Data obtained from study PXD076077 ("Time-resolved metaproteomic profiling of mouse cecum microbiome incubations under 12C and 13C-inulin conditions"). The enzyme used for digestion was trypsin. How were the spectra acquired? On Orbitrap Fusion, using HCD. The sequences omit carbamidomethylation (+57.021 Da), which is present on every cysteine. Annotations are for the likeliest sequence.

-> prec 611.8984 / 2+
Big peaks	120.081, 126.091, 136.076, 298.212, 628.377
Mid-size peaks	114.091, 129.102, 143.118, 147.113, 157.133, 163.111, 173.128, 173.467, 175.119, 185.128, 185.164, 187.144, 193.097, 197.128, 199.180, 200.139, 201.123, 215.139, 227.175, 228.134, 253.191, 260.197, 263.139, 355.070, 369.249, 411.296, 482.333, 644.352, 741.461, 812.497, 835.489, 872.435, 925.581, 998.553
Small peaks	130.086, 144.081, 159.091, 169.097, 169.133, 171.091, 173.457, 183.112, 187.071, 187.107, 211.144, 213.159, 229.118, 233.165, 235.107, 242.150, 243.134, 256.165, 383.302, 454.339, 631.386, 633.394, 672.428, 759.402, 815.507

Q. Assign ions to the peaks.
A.
628.377,y6
298.212,b3
812.497,y8
185.128,b2
157.133,a2
741.461,y7
482.333,b5
925.581,y9
175.119,y1
411.296,b4
454.339,a5
383.302,a4

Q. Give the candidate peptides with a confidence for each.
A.
* ALLLAIPASVVR - 99%

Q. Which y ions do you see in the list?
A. y1, y6, y7, y8 and y9.